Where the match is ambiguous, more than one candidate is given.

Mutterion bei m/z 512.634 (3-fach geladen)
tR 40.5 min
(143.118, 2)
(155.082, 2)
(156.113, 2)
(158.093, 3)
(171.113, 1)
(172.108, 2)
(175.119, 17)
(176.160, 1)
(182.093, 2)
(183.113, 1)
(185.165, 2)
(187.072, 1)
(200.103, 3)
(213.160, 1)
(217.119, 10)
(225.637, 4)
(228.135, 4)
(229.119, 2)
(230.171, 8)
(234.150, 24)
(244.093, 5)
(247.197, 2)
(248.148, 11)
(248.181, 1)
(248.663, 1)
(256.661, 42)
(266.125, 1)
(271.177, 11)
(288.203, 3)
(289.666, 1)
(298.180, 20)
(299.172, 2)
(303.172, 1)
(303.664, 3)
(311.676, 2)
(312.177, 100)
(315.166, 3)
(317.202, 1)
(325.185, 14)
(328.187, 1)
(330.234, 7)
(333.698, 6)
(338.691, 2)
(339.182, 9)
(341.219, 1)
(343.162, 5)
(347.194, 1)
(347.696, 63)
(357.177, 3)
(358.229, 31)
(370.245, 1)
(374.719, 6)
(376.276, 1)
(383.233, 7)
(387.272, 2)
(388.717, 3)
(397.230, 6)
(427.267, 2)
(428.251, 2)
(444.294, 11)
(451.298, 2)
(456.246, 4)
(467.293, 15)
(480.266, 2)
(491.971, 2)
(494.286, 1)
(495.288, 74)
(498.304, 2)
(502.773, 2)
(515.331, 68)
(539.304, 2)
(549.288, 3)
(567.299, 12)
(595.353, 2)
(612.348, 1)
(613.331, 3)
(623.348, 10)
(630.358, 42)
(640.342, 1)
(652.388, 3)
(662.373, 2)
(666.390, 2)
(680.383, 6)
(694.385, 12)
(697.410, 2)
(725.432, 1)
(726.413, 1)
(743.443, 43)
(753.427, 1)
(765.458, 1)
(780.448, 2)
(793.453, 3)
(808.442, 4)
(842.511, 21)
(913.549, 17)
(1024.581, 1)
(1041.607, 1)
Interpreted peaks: 143.118 [int(AV-CO)] | 158.093 [y1-NH3] | 171.113 [int(AV)] | 172.108 [int(QA-CO)] | 175.119 [y1] | 185.165 [int(VL-CO)] | 187.072 [int(DA)] | 200.103 [int(QA)] | 213.160 [int(VL)] | 228.135 [int(AGV)] | 229.119 [int(LD)] | 230.171 [intact tag] | 244.093 [int(DAG)] | 248.148 [b2++] | 266.125 [int(HQ)] | 271.177 [y2-NH3] | 288.203 [y2] | 299.172 [int(QAV)] | 303.172 [b3-H2O++] | 303.664 [b3-NH3++] | 312.177 [b3++] | 328.187 [int(VLD)] | 330.234 [a1] | 338.691 [b4-H2O++] | 339.182 [b4-NH3++] | 341.219 [int(AGVL)] | 343.162 [int(DAGV)] | 347.696 [b4++] | 357.177 [int(LDAG)] | 358.229 [b1] | 370.245 [y3-NH3] | 387.272 [y3] | 388.717 [b5-NH3++] | 397.230 [b5++] | 427.267 [y4-NH3] | 444.294 [y4] | 467.293 [a2] | 495.288 [b2] | 498.304 [y5-NH3] | 502.773 [b7-NH3++] | 515.331 [y5] | 595.353 [a3] | 612.348 [y6-H2O] | 613.331 [y6-NH3] | 623.348 [b3] | 630.358 [y6] | 666.390 [a4] | 694.385 [b4] | 725.432 [y7-H2O] | 726.413 [y7-NH3] | 743.443 [y7] | 765.458 [a5] | 793.453 [b5] | 842.511 [y8] | 913.549 [y9] | 1024.581 [y10-NH3] | 1041.607 [y10]
Suggested sequence: [+229.1629]-QHQAVLDAGVLR 0.99
Modifications: a TMT 6/10/11-plex tag on the N-terminus
Share of listed intensity explained: 76%
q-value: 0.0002
Observed mass: 1534.880 Da

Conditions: The sample material stems from Drosophila melanogaster. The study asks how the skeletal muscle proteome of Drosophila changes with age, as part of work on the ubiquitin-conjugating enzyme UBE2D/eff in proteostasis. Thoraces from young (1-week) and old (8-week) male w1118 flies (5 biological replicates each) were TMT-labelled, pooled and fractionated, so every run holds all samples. Sample conditions: run type: fraction series; strain: w1118; material: thorax (skeletal muscle), male; mixed conditions: age 1 week and 8 weeks; fraction: 15. For digestion, trypsin was used. Instrument: Orbitrap Fusion, HCD.